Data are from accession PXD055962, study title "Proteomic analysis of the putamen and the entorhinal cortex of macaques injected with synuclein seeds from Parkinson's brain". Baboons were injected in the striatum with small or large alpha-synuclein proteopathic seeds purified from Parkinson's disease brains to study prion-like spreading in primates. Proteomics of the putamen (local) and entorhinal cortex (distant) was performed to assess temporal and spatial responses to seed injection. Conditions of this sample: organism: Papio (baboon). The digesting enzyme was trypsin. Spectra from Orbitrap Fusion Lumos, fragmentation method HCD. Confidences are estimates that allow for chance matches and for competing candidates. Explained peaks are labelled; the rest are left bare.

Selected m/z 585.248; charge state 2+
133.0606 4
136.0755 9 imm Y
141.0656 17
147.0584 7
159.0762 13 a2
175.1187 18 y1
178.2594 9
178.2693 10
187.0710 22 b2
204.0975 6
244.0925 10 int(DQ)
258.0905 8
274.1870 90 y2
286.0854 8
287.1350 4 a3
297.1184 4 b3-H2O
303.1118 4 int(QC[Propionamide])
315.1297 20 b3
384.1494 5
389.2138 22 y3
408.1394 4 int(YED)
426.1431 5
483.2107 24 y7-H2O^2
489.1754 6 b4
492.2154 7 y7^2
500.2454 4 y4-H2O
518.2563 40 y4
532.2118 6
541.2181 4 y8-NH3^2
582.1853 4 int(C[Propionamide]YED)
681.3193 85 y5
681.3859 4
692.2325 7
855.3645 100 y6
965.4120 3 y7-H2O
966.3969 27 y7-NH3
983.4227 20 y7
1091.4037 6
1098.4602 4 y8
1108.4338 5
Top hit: ADQC[Propionamide]YEDVR (0.90)
Modified residues: propionamide on C4; Molecular formula: C47H72N14O19S; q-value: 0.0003; Residues whose order the peaks leave open: none